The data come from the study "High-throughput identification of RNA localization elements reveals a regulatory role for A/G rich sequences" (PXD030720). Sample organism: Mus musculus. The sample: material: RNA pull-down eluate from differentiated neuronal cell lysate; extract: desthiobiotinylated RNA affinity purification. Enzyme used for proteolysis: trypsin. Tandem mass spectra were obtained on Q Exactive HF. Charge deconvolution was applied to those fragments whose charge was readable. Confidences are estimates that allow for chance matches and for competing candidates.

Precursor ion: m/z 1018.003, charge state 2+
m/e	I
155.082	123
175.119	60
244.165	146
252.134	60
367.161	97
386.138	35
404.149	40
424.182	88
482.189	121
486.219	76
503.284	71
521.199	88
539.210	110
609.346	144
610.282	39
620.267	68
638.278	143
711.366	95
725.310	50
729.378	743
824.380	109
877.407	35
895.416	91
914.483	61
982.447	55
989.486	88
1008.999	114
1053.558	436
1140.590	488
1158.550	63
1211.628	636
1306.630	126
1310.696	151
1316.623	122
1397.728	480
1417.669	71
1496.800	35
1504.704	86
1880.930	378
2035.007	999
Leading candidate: GPPGDDVSVASPNIPETGTPK
Estimated confidence: 99%
PTMs: none
Matched intensity: 90%
Protein: HBS1-like protein (Hbs1l, Q69ZS7)
Protein positions: 192-212
Precursor neutral mass: 2033.991 Da
Residues the ladder does not order: G4-D5, P12-I14, P15-E16, T17-T19, P20-K21
Fragment matches:
2035.007 parent
729.378 y7
1211.628 y12
1140.590 y11
1397.728 y14
1053.558 y10
1880.930 y19
1310.696 y13
244.165 y2
638.278 b7
1306.630 b14
155.082 b2
482.189 internal-PPGDD
1008.999 parent-H2O++
539.210 b6
824.380 b9
367.161 internal-PPGD
711.366 y7-H2O
895.416 b10
424.182 b5
521.199 b6-H2O
989.486 y20++
486.219 internal-PETGT
503.284 y5
620.267 b7-H2O
252.134 b3
982.447 b11
725.310 b8
610.282 a7
1496.800 y15
877.407 b10-H2O